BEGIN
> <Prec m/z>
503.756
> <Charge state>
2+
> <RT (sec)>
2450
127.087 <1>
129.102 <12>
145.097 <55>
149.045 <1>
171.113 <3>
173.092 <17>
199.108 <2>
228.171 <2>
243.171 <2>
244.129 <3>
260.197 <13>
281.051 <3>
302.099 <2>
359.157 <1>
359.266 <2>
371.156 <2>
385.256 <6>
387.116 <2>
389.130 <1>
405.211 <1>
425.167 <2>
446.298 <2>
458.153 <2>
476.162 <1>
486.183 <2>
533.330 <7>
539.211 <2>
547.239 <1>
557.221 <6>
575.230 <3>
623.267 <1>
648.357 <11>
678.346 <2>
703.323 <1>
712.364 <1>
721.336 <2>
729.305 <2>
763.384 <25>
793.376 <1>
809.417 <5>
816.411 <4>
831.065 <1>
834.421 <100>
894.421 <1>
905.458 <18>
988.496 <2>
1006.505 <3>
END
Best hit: TAADDSSVKL
P(correct): 99%
Mods: none
Calculated mass: 1005.4979 Da
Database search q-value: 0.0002
Observed mass: 1005.497 Da
Interpreted peaks: {"260.20": "y2", "359.27": "y3", "446.30": "y4", "533.33": "y5", "648.36": "y6", "763.38": "y7", "834.42": "y8", "905.46": "y9", "173.09": "b2", "244.13": "b3", "359.16": "b4", "243.17": "y2-NH3", "816.41": "y8-H2O", "729.31": "b8-H2O", "145.10": "a2", "1006.51": "p", "228.17": "VK internal", "302.10": "ADD internal", "389.13": "ADDS internal"}

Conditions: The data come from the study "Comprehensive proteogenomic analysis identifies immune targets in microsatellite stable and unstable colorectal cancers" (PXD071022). The sample originates from Homo sapiens. Sample details: material: primary tumor tissue (rectum); clinical group: rectum adenocarcinoma; extract: HLA class I peptides (W6/32 immunoprecipitation). Measurement was carried out with no protease digestion. MS instrument: Orbitrap Ascend.